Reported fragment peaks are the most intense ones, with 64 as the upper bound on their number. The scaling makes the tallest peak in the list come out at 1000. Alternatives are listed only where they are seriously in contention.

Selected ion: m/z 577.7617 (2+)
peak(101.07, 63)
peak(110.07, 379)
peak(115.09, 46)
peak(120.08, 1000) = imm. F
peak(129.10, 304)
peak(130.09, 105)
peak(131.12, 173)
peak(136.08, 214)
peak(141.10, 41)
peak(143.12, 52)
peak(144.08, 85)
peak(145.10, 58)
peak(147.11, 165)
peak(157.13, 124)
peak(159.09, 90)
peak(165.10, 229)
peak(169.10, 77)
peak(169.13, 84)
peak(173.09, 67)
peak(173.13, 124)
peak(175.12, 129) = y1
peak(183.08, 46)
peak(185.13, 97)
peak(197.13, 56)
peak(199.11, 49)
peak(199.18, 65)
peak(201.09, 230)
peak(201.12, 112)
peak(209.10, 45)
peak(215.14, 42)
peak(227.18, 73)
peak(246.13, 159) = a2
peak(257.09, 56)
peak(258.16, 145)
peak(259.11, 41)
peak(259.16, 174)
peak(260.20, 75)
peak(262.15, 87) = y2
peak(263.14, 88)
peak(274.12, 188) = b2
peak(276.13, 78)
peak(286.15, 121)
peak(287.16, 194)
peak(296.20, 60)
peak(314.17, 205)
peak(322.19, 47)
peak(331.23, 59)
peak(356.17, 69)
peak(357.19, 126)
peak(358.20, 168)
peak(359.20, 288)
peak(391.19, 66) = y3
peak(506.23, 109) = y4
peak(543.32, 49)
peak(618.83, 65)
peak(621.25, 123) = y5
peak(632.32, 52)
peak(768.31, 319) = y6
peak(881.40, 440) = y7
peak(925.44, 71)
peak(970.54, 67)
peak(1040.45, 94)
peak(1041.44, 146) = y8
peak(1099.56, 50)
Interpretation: IC(cam)LFDDESR (confidence 0.99)
Mods: carbamidomethylation on C2; Elemental formula: C48H75N13O18S; Calculated mass: 1153.5074 Da; Precursor mass error: +1.3 ppm; Explained intensity: 33%; Bond coverage: 8 of 8

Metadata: Proteolysis: trypsin. The fragmentation method was HCD.